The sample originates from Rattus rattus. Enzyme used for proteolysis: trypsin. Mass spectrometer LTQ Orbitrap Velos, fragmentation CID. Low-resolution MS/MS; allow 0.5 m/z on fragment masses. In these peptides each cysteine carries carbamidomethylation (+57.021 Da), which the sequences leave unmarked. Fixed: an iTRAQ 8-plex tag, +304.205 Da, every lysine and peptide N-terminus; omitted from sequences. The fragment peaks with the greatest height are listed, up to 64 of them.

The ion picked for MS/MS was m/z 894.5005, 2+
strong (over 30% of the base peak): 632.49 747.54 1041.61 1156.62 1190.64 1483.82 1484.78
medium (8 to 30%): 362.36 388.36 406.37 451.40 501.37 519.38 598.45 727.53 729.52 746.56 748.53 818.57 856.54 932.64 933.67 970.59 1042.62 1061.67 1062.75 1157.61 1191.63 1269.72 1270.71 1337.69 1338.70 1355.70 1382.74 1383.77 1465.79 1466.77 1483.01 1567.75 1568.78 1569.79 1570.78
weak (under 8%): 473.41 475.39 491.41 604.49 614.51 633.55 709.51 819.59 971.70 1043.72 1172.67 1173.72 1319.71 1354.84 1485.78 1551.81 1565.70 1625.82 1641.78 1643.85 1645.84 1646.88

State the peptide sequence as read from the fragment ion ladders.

At charge 2+, a precursor m/z of 894.5005 gives a neutral mass of 1786.986 Da.

Beginning at water plus a proton (19.018), read the y ions from the C-terminus:
y1 451.40: +432.38 = K(+304.21)
y2 598.45: +147.05 = F
y3 727.53: +129.08 = E
y4 856.54: +129.01 = E
y5 970.59: +114.05 = N
y6 1041.61: +71.02 = A
y7 1156.62: +115.01 = D
y8 1269.72: +113.10 = L/I
y9 1382.74: +113.02 = L/I
Last y ion to whole peptide (MH+): 405.25 = T with the terminal +304.21

Reading the b ions from the N-terminus, with a proton (1.007) as the start:
b1 406.37: +405.36 = T with the terminal +304.21
b2 519.38: +113.01 = L/I
b3 632.49: +113.11 = L/I
b4 747.54: +115.05 = D
b5 818.57: +71.03 = A
b6 932.64: +114.07 = N
b7 1061.67: +129.03 = E
b8 1190.64: +128.97 = E
b9 1337.69: +147.05 = F
From: last b ion; to: whole peptide (MH+ - H2O); difference: 432.29 = K(+304.21)

With a calculated mass of 1786.993 Da, TLLDANEEFK is the matched peptide. Caveat: nothing in these steps tells L from I.

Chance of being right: 0.99
Matched peaks:
406.37: b1
451.40: y1
491.41: a2
501.37: b2-H2O
519.38: b2
598.45: y2
604.49: a3
614.51: b3-H2O
632.49: b3
633.55: b3 iso1
709.51: y3-H2O
727.53: y3
729.52: b4-H2O
747.54: b4
748.53: b4 iso1
818.57: b5
819.59: b5 iso1
856.54: y4
932.64: b6
933.67: b6 iso1
970.59: y5
971.70: y5 iso1
1041.61: y6
1042.62: y6 iso1
1061.67: b7
1062.75: b7 iso1
1156.62: y7
1157.61: y7 iso1
1172.67: b8-H2O
1190.64: b8
1191.63: b8 iso1
1269.72: y8
1270.71: y8 iso1
1319.71: b9-H2O
1337.69: b9
1338.70: b9 iso1
1382.74: y9
1383.77: y9 iso1